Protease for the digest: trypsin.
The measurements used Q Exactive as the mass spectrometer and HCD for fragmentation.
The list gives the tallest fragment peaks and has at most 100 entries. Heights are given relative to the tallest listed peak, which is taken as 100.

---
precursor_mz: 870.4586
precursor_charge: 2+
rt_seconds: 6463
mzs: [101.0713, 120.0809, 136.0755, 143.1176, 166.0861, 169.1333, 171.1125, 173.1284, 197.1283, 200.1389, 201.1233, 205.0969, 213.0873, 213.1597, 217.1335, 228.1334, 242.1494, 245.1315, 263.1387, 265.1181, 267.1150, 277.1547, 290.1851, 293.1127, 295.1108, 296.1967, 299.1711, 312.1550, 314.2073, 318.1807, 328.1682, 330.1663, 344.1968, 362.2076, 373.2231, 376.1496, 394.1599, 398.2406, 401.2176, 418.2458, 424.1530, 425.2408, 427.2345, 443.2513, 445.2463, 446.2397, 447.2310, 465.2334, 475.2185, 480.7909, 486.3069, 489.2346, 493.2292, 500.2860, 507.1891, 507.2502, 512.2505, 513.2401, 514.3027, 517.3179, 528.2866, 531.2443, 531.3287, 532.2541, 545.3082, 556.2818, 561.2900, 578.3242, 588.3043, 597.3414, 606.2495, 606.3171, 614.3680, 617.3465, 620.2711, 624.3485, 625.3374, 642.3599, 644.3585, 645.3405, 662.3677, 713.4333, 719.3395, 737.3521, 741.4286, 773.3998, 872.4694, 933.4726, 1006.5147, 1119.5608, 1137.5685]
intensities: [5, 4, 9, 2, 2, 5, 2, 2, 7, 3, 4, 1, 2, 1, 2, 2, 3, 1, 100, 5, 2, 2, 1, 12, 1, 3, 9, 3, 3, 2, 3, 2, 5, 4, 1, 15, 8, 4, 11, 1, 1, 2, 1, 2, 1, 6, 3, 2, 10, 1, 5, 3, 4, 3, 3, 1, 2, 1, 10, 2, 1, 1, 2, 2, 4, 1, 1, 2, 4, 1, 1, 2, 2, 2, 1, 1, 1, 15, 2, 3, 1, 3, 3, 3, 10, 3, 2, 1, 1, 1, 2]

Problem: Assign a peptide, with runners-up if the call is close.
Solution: YETVIMPVFGIQVPF
Probability correct: 99%

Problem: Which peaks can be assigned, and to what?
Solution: 263.14 y_2, 376.15 b_3-H2O, 642.36 internal PVFGIQ, 293.11 b_2, 401.22 internal PVFG, 475.22 b_4-H2O, 514.30 internal PVFGI, 136.08 imm(Y), 299.17 internal GIQ, 394.16 b_3, 197.13 internal PV, 446.24 internal FGIQ, 169.13 internal PV-CO, 344.20 y_3-H2O, 265.12 a_2, 101.07 imm(Q), 120.08 imm(F), 493.23 b_4, 398.24 internal GIQV, 362.21 y_3, 588.30 b_5-H2O, 201.12 internal TV, 719.34 b_6-H2O, 242.15 internal IQ, 296.20 internal TVI-H2O, 737.35 b_6, 328.17 internal MPV, 314.21 internal TVI, 200.14 internal QV-CO, 312.16 internal ETV-H2O, 318.18 internal FGI, 228.13 internal QV, 330.17 internal ETV, 443.25 internal ETVI, 166.09 y_1, 173.13 internal TV-CO, 171.11 internal GI, 143.12 internal GI-CO, 606.32 b_5, 465.23 a_4, 1137.57 b_10, 245.13 internal IM, 445.25 internal TVIM, 933.47 b_8, 1119.56 b_10-H2O, 213.16 internal VI, 205.10 internal FG

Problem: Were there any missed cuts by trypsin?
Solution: The peptide contains none.

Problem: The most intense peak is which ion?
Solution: m/z 263.1387 is due to y_2, that is, the last 2 residues (PF), charge 1+.